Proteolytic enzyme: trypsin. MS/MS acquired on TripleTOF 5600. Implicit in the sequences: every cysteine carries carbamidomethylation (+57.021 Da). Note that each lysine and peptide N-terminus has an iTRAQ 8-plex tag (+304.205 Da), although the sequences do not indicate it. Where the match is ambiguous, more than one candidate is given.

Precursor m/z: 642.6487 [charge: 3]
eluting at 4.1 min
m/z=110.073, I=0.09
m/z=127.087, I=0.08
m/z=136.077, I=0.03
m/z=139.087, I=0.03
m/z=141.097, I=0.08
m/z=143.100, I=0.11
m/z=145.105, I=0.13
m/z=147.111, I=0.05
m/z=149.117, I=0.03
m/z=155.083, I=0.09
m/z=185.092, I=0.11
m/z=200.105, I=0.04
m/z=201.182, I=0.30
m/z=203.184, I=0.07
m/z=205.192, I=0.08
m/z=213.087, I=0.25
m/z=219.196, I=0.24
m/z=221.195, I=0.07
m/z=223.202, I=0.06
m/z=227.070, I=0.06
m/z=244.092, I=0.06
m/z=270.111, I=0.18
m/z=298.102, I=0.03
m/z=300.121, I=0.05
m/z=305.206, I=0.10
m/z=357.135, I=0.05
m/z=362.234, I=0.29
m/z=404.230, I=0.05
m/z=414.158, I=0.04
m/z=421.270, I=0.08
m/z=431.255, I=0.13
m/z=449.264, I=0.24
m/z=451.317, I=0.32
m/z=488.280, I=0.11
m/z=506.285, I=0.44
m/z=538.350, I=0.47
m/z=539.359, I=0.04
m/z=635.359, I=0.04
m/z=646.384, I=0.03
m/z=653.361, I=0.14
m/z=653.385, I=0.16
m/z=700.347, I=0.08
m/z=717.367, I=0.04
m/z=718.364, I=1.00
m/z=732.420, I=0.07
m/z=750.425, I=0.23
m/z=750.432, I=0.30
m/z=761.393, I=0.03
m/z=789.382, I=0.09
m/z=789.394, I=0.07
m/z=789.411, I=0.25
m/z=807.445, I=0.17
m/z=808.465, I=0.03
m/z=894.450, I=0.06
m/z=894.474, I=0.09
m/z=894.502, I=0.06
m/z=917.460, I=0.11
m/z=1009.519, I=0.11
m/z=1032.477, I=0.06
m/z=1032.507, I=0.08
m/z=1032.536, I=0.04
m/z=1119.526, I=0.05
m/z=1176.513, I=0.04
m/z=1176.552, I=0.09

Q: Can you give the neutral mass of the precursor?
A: Neutral mass: 1924.924 Da; formula: (m/z − 1.00728) × 3.

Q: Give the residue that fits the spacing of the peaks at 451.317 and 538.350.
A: It works out to 87.033, which fits serine (S) (residue mass 87.032).

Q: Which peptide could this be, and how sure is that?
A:
* GSGPDAQDSGPDSK, secure, 99%

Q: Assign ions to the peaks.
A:
718.364  b5
538.350  y2
506.285  b3
451.317  y1
750.432  y4
362.234  b1
789.411  b6
213.087  int. PD
449.264  b2
807.445  y5
653.385  y3
431.255  b2-H2O
488.280  b3-H2O
917.460  b7
1009.519  y7
185.092  int. PD-CO
1176.552  b10
894.474  y6
155.083  int. GP
700.347  b5-H2O
127.087  int. GP-CO
421.270  a2
732.420  y4-H2O
244.092  int. QD
1032.477  b8
1119.526  b9
300.121  int. PDS
404.230  y5 2+
200.105  int. AQ
635.359  y3-H2O

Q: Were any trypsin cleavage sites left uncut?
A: Zero.

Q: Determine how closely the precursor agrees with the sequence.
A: The expected m/z is 642.6602, making the error -17.9 ppm.

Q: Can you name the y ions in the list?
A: y1, y2, y3, y4, y5, y6 and y7.

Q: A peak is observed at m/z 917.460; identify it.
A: The m/z 917.460 peak is b7, meaning the first 7 residues (GSGPDAQ), charge 1+.